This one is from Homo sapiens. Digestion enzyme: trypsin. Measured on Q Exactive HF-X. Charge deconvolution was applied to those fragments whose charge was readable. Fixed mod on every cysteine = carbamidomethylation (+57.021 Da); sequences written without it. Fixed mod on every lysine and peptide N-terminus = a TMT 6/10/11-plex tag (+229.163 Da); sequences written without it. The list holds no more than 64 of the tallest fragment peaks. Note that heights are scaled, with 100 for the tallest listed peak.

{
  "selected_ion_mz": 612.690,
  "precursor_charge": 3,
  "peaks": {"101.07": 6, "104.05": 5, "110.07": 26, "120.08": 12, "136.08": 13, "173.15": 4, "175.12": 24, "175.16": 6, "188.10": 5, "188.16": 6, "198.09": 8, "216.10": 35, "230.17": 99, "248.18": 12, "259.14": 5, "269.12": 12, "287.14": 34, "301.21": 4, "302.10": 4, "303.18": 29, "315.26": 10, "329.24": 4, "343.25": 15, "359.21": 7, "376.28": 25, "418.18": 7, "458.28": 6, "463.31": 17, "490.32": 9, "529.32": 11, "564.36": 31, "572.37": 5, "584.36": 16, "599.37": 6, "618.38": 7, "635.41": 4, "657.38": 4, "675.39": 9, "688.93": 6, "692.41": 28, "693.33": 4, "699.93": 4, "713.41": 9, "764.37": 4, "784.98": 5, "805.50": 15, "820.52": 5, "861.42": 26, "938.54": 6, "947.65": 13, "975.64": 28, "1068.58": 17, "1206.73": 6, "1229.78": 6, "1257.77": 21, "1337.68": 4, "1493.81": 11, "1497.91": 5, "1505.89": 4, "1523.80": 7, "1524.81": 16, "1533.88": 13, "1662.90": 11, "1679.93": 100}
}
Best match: LFQKPANFEQR
Chance of being right: 99%
Runners-up: n/a
Modifications: only the fixed ones; Elemental formula: C79[13C]8H136N20[15N]2O21; Calculated monoisotopic mass: 1835.0459 Da; Explained intensity: 38%; Bonds covered: 9 of 10; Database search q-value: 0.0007
What each peak is: y1 (175.12); y2 (303.18); y5 (693.33); y6 (764.37); y7 (861.42); y10 (1493.81); b1 (343.25); b2 (490.32); b3 (618.38); b4 (975.64); b6++ (572.37); b7 (1257.77); b9 (1533.88); a1 (315.26); a4 (947.65); a7 (1229.78); a9 (1505.89); Imm-Q (101.07); Imm-F (120.08); intact tag (230.17)